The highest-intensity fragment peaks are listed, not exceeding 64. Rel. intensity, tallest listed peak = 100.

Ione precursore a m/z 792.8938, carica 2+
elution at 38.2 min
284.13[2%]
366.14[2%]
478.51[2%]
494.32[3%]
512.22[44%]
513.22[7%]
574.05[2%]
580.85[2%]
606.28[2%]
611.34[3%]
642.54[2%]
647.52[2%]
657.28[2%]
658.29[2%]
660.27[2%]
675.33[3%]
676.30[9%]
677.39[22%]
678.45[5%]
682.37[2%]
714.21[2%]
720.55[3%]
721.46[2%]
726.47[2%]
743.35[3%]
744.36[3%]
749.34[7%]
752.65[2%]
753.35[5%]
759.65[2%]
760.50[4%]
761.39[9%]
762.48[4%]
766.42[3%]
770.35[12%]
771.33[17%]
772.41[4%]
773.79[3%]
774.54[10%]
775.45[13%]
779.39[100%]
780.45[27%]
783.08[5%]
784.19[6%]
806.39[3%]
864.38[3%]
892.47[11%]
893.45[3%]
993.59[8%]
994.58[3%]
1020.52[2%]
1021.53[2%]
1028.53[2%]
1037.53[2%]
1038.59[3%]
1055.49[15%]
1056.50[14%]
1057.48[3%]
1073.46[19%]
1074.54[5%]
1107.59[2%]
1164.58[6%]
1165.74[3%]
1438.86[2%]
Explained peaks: 284.13 -> y2, 512.22 -> y4, 513.22 -> y4 iso1, 611.34 -> y5, 675.33 -> b7-H2O, 676.30 -> b7-NH3, 682.37 -> y6, 761.39 -> y7-H2O, 762.48 -> y7-H2O iso1, 779.39 -> y7, 780.45 -> y7 iso1, 806.39 -> b8, 892.47 -> y8, 893.45 -> y8 iso1, 993.59 -> y9, 994.58 -> y9 iso1, 1055.49 -> b11-H2O, 1073.46 -> b11, 1074.54 -> b11 iso1, 1164.58 -> y11, 1165.74 -> y11 iso1
What it could be: {"GSFEGNTIPAVPMHK": "firm"}
Elemental formula: C70H109N19O21S
Monoisotopic mass: 1583.7766 Da
Bond coverage: 8 of 14
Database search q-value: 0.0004
Measured neutral mass: 1583.773 Da
Residues the ladder does not order: G1-E4, G5-N6, P12-M13, H14-K15

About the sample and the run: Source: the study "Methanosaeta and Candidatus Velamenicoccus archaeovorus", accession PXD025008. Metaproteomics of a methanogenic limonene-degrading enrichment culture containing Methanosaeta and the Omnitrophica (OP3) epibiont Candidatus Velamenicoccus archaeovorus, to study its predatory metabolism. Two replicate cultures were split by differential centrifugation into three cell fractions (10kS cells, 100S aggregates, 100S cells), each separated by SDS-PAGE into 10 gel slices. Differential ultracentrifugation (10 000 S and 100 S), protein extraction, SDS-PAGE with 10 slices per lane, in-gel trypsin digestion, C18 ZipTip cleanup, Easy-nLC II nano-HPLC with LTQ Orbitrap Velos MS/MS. Sample details: run type: fraction series; organism: Methanosaeta and Candidatus Velamenicoccus archaeovorus (enrichment culture); material: cells; medium: methanogenic medium with limonene as carbon source; extract: 10 000 S pellet (10kS cells); fraction: gel slice 04. Digested with trypsin. The instrument was LTQ Orbitrap Velos, and the fragmentation method was CID. Expect fragment mass errors of up to 0.5 m/z.